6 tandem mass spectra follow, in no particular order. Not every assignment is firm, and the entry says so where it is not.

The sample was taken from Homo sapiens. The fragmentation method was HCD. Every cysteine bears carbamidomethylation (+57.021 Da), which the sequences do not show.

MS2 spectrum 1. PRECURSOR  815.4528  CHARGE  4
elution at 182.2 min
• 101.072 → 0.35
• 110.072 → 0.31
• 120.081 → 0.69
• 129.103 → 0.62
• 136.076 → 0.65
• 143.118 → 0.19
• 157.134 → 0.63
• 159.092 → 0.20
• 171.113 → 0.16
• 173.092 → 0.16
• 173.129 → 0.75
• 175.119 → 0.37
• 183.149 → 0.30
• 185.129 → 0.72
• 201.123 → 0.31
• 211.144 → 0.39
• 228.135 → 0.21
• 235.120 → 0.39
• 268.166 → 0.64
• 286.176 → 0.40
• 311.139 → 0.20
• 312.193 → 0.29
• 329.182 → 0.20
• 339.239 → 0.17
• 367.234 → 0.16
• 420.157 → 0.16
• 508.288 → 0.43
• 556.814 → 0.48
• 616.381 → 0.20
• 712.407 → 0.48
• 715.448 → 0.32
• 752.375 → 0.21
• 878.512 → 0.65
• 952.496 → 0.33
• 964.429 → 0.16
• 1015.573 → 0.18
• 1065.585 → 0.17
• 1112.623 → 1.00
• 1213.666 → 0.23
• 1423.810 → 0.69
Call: IATVQTSQGLADKVYFLPITPHYVTQVIR (fairly confident, 90%)
Calculated mass: 3257.7812 Da
Peak labels: {"175.119": "y1", "616.381": "y5", "715.448": "y6", "878.512": "y7", "1015.573": "y8", "508.288": "y8^2+", "1112.623": "y9", "556.814": "y9^2+", "1213.666": "y10", "1423.810": "y12", "712.407": "y12^2+", "185.129": "b2", "286.176": "b3", "268.166": "b3-18", "367.234": "b4-18", "1065.585": "b20-17^2+", "157.134": "a2", "143.118": "int. GL-28", "171.113": "int. GL", "173.092": "int. AT", "173.129": "int. TV-28", "183.149": "int. LP-28", "201.123": "int. TV", "211.144": "int. LP", "228.135": "int. VQ", "235.120": "int. PH", "311.139": "int. YF", "312.193": "int. PIT", "329.182": "int. TVQ", "101.072": "imm(Q)", "110.072": "imm(H)", "120.081": "imm(F)", "136.076": "imm(Y)"}

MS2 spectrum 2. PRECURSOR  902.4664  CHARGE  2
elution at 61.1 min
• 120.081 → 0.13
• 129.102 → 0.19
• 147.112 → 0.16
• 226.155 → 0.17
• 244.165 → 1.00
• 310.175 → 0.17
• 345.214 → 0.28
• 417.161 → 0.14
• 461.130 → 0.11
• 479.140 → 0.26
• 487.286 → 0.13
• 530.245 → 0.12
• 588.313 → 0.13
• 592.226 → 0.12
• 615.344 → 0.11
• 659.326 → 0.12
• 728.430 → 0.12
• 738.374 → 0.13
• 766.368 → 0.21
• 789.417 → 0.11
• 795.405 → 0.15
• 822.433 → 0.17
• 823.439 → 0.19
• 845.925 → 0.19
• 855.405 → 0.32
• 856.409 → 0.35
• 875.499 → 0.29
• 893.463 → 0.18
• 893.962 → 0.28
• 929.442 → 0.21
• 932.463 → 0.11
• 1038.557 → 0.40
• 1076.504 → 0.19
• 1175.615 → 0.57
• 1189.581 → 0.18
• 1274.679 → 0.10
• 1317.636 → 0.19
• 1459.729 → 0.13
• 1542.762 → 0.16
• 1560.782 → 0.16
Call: ITADEVHYFLQAATPK (confident, 99%)
Calculated mass: 1802.9203 Da
Peak labels: {"147.112": "y1", "244.165": "y2", "345.214": "y3", "487.286": "y5", "615.344": "y6", "728.430": "y7", "875.499": "y8", "1038.557": "y9", "1175.615": "y10", "588.313": "y10^2+", "1274.679": "y11", "795.405": "y14^2+", "845.925": "y15^2+", "530.245": "b5", "766.368": "b7", "929.442": "b8", "1076.504": "b9", "1189.581": "b10", "1317.636": "b11", "659.326": "b11^2+", "1459.729": "b13", "1560.782": "b14", "129.102": "y1-18", "226.155": "y2-18", "1542.762": "b14-18", "738.374": "a7", "893.463": "precursor-18^2+", "893.962": "precursor-17^2+", "417.161": "int. TADE", "120.081": "imm(F)"}

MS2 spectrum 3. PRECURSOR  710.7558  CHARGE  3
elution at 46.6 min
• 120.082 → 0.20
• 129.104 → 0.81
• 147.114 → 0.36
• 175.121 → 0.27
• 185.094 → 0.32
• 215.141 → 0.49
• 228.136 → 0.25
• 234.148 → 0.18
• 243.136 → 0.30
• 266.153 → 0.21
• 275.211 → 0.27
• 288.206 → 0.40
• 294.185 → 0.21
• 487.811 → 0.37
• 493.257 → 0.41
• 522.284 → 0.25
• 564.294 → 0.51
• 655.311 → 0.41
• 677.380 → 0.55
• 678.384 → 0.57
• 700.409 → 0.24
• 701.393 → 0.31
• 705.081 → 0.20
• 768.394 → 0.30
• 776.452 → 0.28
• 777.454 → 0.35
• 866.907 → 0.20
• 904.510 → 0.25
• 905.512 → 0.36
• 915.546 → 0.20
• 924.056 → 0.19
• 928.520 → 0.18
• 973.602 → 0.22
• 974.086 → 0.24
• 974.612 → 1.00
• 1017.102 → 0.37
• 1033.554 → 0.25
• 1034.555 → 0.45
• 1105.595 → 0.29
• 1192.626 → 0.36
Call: PSVQQDIKFLPFKVVEKK (confident, 99%)
Calculated mass: 2129.2249 Da
Peak labels: {"147.114": "y1", "275.211": "y2", "974.612": "y8", "487.811": "y8^2+", "924.056": "y15^2+", "1017.102": "y17^2+", "185.094": "b2", "655.311": "b6", "768.394": "b7", "522.284": "b9^2+", "928.520": "b16^2+", "129.104": "y1-18", "915.546": "y15-17^2+", "266.153": "b3-18", "705.081": "precursor-17^3+", "700.409": "int. PFKVVE", "120.082": "imm(F)"}

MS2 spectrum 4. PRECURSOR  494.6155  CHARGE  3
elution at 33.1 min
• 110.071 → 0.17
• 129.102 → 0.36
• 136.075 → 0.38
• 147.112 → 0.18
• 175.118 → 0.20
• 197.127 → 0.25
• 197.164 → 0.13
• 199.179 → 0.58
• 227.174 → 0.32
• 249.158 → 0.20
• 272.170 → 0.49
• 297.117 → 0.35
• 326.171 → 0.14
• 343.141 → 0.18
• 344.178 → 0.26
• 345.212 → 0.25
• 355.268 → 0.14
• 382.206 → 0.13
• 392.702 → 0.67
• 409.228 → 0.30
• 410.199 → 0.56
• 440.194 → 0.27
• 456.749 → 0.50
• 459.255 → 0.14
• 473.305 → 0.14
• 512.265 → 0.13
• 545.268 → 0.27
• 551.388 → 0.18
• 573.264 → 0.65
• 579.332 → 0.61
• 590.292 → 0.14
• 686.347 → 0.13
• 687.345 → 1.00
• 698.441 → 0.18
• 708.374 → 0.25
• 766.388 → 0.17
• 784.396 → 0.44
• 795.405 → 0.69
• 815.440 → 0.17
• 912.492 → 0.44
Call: KILLTEPPMNPTK (confident, 99%)
Calculated mass: 1480.8323 Da
Peak labels: {"147.112": "y1", "345.212": "y3", "459.255": "y4", "590.292": "y5", "687.345": "y6", "344.178": "y6^2+", "784.396": "y7", "392.702": "y7^2+", "355.268": "b3", "698.441": "b6", "129.102": "y1-18", "573.264": "y5-17", "766.388": "y7-18", "551.388": "b5-18", "343.141": "int. PMN", "440.194": "int. PPMN"}

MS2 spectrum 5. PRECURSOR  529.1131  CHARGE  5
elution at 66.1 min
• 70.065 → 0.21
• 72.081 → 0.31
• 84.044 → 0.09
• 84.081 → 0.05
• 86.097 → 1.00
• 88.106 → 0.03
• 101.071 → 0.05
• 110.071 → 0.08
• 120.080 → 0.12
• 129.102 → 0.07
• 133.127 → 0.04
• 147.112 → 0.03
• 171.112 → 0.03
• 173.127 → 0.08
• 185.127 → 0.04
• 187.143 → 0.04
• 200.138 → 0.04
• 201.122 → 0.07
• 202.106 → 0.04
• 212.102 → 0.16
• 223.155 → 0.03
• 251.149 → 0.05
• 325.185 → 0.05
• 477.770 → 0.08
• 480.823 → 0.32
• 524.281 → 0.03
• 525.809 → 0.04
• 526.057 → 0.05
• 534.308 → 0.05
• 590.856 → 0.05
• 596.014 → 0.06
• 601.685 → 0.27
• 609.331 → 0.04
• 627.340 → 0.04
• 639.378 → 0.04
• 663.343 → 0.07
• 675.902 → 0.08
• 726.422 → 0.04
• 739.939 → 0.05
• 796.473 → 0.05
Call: VTIAQGGVLPNIQAVLLPKKTESHK (fairly confident, 90%)
Calculated mass: 2640.5327 Da
Peak labels: {"147.112": "y1", "477.770": "y8^2+", "534.308": "y9^2+", "590.856": "y10^2+", "675.902": "y12^2+", "739.939": "y13^2+", "796.473": "y14^2+", "601.685": "y16^3+", "639.378": "y17^3+", "201.122": "b2", "627.340": "b7", "726.422": "b8", "129.102": "y1-18", "525.809": "y9-17^2+", "609.331": "b7-18", "173.127": "a2", "171.112": "int. AV", "185.127": "int. IA", "212.102": "int. PN", "325.185": "int. LPN", "524.281": "int. PNIQA", "70.065": "imm(P)", "72.081": "imm(V)", "84.044": "imm(E-18)", "84.081": "imm(K-17)", "86.097": "imm(L/I)", "101.071": "imm(Q)", "110.071": "imm(H)"}

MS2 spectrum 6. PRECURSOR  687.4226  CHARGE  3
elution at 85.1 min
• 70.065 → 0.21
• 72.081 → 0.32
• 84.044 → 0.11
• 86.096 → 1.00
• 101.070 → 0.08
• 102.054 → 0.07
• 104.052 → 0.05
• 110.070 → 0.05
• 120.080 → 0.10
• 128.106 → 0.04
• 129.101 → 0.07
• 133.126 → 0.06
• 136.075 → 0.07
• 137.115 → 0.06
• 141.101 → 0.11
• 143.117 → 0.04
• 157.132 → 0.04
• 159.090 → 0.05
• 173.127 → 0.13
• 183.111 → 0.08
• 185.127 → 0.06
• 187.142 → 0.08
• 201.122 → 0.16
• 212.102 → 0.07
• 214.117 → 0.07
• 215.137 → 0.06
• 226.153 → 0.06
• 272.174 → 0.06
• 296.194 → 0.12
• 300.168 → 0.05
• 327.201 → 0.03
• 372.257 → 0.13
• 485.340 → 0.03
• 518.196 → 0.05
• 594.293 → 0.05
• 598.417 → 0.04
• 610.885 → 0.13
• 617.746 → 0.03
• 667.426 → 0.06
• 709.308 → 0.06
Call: VTIAQ(+0.98)GGVLPNIQAVLLPKK (tentative, 60%) or VTIAQGGVLPNIQAVLLPKK isolated at M+1 (doubtful, 25%)
A deamidated peptide is hard to tell from a heavier isotope of the unmodified one.
Peak labels for the first candidate: {"372.257": "y3", "485.340": "y4", "610.885": "y11^2+", "667.426": "y12^2+", "201.122": "b2", "129.101": "y1-18", "183.111": "b2-18", "296.194": "b3-18", "173.127": "a2", "157.132": "int. IA-28", "185.127": "int. IA", "187.142": "int. TI-28", "212.102": "int. PN", "214.117": "int. GGV", "215.137": "int. TI", "226.153": "int. PK", "327.201": "int. GGVL", "70.065": "imm(P)", "72.081": "imm(V)", "84.044": "imm(Q-17)", "86.096": "imm(L/I)", "101.070": "imm(Q)"}